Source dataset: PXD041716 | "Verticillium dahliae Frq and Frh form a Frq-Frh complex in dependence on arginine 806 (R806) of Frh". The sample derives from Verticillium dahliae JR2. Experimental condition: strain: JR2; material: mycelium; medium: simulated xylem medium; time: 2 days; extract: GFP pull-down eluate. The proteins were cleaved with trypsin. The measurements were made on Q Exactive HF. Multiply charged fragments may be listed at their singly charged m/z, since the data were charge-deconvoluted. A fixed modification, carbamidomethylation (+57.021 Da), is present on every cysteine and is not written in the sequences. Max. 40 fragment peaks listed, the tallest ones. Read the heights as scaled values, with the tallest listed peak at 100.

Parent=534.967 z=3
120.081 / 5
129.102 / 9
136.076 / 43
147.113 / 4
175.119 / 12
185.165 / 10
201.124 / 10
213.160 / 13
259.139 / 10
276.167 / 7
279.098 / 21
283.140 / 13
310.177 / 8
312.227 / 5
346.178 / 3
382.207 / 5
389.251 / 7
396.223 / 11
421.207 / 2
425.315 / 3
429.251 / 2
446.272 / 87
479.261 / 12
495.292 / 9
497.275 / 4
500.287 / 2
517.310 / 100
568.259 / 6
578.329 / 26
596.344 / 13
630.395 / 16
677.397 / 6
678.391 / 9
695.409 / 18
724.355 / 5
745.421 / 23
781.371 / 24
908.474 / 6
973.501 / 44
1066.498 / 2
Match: VPANLTVYDIAGLTR
Confidence: almost certain
Not ruled out: n/a
PTMs: none; Explained intensity: 79%; Bonds covered: 11 of 14; From protein: Obg-like ATPase 1 (BJF96_g7614, A0A2J8BWH0); Protein positions: 83-97; Measured neutral mass: 1601.879 Da
Identified fragments:
136.08 → imm(Y)
175.12 → y1
201.12 → internal TV
259.14 → y2-NH3
276.17 → y2
279.10 → internal YD
283.14 → internal PAN
382.21 → b4
389.25 → y3
396.22 → internal PANL
429.25 → y4-NH3
446.27 → y4
495.29 → b5
497.28 → internal PANLT
500.29 → y5-NH3
517.31 → y5
578.33 → b6-H2O
596.34 → b6
630.40 → y6
677.40 → b7-H2O
695.41 → b7
745.42 → y7
973.50 → b9